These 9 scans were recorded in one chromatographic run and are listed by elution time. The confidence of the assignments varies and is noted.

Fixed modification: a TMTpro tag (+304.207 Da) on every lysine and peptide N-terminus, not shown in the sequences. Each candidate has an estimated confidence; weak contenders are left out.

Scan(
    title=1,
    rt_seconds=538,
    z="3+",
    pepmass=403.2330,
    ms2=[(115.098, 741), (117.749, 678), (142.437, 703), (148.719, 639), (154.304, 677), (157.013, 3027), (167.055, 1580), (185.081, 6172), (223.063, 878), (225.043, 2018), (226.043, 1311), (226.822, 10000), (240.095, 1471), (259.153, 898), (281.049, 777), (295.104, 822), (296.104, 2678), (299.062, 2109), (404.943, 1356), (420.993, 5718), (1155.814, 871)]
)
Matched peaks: -
Call: unidentified

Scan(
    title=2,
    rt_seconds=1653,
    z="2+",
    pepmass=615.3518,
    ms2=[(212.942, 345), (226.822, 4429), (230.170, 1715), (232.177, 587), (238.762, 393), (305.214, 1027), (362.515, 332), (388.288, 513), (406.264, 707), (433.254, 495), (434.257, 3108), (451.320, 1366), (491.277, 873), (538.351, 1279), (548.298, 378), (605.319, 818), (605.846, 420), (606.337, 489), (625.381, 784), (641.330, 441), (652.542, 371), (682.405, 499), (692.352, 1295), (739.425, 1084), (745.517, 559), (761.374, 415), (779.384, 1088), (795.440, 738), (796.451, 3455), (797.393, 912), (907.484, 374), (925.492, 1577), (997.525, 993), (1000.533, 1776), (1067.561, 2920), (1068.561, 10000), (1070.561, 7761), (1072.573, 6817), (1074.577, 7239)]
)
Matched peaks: 796.451 y6, 434.257 b1, 451.320 y1, 692.352 b5, 538.351 y2, 779.384 b6, 739.425 y5, 305.214 whole tag, 491.277 b2, 605.319 b4, 625.381 y3, 406.264 a1, 682.405 y4, 761.374 b6-H2O, 548.298 b3
Call: EGGGSSK
Confidence in the match: 99%
Modifications: only the fixed ones
Error: -1.5 ppm
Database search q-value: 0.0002
From protein: Type II secretion system protein J (Bd1588, Q6MMN8)
Stretches of unproven order: none

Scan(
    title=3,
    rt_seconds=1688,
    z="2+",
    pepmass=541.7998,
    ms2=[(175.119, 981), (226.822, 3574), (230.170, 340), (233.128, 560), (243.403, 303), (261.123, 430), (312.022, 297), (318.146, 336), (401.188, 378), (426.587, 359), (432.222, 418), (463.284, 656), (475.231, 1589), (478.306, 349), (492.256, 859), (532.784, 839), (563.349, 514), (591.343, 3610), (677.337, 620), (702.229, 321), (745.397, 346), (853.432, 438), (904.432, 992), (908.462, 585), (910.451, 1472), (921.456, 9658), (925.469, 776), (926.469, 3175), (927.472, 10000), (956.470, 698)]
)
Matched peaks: 591.343 b3, 475.231 y4-NH3, 175.119 y1, 492.256 y4, 463.284 b2, 677.337 y6, 563.349 a3, 318.146 int. PYG
Call: TGQPYGR
Confidence in the match: 65%

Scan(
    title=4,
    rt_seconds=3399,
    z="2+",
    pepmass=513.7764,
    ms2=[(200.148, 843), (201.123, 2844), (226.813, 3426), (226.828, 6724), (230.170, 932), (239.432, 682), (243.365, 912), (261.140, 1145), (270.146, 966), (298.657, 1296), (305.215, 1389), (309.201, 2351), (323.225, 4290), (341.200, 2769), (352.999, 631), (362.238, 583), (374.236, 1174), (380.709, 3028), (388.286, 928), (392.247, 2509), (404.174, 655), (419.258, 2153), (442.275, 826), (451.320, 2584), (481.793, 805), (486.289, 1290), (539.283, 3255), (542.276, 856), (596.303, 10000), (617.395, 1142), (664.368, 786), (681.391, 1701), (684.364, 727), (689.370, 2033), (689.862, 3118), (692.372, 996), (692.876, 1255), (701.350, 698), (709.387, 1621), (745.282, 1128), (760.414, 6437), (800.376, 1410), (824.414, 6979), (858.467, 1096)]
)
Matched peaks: 596.303 b3, 824.414 b5, 760.414 b5-CH4SO, 539.283 b2, 392.247 b1, 681.391 a4, 709.387 b4, 305.215 whole tag
Call: SM[+15.9949]GIDIA
Confidence in the match: 55%

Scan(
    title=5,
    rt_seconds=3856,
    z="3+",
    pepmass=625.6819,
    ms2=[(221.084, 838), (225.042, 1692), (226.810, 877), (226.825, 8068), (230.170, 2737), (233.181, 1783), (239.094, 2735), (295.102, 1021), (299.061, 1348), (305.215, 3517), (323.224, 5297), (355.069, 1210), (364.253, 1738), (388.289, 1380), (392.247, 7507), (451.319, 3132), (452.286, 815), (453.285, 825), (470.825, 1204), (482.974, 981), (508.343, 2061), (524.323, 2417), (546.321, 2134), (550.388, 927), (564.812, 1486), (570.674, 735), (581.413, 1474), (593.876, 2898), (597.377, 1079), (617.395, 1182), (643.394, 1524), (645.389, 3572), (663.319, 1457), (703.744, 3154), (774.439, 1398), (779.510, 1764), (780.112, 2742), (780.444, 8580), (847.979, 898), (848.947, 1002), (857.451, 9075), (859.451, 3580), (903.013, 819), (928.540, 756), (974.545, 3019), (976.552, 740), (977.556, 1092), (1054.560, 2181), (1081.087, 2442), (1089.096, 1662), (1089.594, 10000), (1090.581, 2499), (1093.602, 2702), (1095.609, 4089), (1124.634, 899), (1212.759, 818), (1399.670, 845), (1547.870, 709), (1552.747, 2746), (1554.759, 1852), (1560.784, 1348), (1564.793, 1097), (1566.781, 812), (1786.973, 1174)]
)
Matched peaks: -
Call: unassigned

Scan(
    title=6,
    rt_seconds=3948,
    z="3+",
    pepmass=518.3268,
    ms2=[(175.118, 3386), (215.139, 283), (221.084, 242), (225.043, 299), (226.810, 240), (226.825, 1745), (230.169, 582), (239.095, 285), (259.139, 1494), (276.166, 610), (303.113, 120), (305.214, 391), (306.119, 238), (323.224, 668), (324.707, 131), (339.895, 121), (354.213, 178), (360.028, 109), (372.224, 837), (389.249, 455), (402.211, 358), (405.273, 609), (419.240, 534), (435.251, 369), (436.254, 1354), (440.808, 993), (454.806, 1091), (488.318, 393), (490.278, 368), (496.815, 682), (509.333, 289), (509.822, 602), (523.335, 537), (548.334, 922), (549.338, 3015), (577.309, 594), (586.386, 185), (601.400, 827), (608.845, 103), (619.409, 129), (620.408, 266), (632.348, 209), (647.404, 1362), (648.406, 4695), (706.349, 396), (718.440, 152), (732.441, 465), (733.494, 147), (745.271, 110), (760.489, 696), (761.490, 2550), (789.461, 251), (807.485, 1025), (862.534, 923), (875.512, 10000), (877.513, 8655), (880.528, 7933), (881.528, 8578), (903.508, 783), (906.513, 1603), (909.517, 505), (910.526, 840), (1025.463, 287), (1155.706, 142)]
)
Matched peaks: -
Call: unknown

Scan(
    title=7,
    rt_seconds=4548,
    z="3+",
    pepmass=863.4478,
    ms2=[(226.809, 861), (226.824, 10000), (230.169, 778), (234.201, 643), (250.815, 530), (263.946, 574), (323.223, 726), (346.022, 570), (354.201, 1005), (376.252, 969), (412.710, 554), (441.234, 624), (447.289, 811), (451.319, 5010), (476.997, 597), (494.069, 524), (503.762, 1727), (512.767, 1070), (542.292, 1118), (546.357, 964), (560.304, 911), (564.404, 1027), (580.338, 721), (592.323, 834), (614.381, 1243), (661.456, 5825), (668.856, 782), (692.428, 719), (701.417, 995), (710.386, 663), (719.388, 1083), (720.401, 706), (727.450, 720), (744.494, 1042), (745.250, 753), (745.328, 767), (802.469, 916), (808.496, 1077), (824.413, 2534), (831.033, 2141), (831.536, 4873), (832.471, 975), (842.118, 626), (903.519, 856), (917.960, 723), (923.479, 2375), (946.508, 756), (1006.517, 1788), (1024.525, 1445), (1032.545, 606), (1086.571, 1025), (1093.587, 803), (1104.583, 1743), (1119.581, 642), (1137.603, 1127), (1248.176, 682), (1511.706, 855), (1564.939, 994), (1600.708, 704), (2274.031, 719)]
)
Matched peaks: 661.456 y3, 451.319 y1, 824.413 b5, 923.479 b6, 1006.517 b7-H2O, 1024.525 b7, 1137.603 b8, 808.496 y4, 744.494 y4-CH4SO, 564.404 y2, 376.252 b1, 580.338 b3, 842.118 precursor-CH4SO^3
Call: AGFEDVTLQAADEEM[+15.9949]PLK
Confidence in the match: 99%
Modifications: oxidation on M15
Error: -4.7 ppm
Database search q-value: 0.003
From protein: DUF4403 family protein (Bd2538, Q6MK73)
Stretches of unproven order: G2-F3, E4-D5, Q9-E14

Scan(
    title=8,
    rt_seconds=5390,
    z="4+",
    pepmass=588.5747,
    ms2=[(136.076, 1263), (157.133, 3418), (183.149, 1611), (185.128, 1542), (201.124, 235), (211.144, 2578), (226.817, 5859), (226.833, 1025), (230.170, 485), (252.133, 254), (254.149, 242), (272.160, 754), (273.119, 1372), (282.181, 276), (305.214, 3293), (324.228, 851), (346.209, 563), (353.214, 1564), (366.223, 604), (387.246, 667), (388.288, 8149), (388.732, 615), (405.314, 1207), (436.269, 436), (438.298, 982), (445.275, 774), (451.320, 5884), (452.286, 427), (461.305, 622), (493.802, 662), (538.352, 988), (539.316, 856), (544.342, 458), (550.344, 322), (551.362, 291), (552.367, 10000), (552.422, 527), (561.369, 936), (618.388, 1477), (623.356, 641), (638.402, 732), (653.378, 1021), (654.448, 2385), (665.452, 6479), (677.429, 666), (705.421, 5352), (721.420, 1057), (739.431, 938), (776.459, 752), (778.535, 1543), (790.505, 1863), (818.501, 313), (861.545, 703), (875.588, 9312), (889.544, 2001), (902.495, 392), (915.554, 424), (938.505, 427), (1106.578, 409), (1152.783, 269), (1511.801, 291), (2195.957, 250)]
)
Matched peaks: 451.320 y1, 305.214 whole tag, 136.076 Y immonium, 721.420 b4-H2O, 653.378 y3, 538.352 y2, 739.431 b4, 539.316 b2, 623.356 y9^2, 938.505 y6, 452.286 b1, 1106.578 b7, 902.495 b5
Call: FSLSYFGPPIGDLDSK
Confidence in the match: 90%
Modifications: only the fixed ones
Error: -0.4 ppm
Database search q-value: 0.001
From protein: DUF3570 domain-containing protein (Bd0652, Q6MQ34)
Stretches of unproven order: L3-S4, F6-G7, P8-I10, G11-L13

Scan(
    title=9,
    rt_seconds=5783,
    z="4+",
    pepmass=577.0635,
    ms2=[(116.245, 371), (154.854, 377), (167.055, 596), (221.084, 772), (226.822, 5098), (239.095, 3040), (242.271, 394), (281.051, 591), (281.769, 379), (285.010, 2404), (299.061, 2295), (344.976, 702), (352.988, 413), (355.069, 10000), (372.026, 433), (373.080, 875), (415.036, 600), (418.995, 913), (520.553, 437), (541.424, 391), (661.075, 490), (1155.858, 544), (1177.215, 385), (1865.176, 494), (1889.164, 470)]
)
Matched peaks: -
Call: no confident match

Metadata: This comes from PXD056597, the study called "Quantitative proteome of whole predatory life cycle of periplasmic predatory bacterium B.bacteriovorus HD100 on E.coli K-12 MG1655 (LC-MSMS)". Sample organism: Bdellovibrio bacteriovorus HD100. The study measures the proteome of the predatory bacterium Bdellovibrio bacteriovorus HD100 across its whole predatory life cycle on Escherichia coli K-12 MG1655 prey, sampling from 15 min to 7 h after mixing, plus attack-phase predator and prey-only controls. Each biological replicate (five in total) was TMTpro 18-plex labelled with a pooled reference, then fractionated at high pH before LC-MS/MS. Sample details: strain: HD100 and K-12 MG1655; material: cell pellet; genotype: wild type; medium: Ca/HEPES buffer. Digestion protease: trypsin. Acquired on Orbitrap Fusion Lumos.